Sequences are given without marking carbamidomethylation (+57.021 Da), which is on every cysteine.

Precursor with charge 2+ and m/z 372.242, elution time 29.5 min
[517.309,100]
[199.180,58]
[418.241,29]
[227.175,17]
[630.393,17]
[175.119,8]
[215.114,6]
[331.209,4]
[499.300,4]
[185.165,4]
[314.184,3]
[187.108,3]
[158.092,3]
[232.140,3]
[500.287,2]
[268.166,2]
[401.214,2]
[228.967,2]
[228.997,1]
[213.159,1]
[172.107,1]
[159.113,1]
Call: IIVSVGR
Conf.: secure
Close rivals: none found
PTMs: none | Formula: C33H62N10O9 | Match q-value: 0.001 | Order taken from the database: none
Fragment ions: 158.092: y1-17 | 159.113: int VS-28 | 175.119: y1 | 185.165: int IV-28 | 187.108: int VS | 199.180: a2 | 213.159: int IV | 215.114: y2-17 | 227.175: b2 | 232.140: y2 | 314.184: y3-17 | 331.209: y3 | 401.214: y4-17 | 418.241: y4 | 499.300: y5-18 | 500.287: y5-17 | 517.309: y5 | 630.393: y6

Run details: The sample: organism: Metallosphaera javensis; material: whole cells; treatment: none (host monoculture). The enzyme used for digestion was trypsin. Spectra from Orbitrap Exploris 480, fragmentation method HCD.